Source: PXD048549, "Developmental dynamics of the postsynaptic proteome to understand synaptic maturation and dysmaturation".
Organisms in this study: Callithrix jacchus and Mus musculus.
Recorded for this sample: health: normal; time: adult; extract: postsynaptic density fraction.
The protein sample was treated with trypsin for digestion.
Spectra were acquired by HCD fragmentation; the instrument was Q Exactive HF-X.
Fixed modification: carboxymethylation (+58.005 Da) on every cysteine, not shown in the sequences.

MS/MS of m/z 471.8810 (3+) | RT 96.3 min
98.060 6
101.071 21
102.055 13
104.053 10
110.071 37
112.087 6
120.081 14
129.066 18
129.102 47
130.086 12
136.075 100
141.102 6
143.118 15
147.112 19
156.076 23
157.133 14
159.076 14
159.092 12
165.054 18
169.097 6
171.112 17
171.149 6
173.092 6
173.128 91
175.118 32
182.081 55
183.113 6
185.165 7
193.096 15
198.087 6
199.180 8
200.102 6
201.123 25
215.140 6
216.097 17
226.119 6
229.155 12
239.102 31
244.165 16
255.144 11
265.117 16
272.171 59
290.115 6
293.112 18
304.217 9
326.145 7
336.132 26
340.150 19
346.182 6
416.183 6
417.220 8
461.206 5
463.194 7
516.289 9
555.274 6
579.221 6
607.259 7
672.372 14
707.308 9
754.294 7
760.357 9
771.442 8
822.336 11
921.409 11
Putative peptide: SIYEVDKQDCR 0.99
Modifications: only the fixed ones
Elemental formula: C58H92N16O23S
Error: -2.1 ppm
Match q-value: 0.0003
Precursor neutral mass: 1412.621 Da
Termini: one end was not made by the enzyme
Ion assignments:
136.08	imm. Y
173.13	a2
175.12	y1
336.13	y2
201.12	b2
101.07	imm. Q
102.06	imm. E
822.34	y6
921.41	y7
707.31	y5
607.26	y9(2+)
290.12	y4(2+)
579.22	y4
112.09	imm. R-NH3
183.11	b2-H2O
461.21	y7(2+)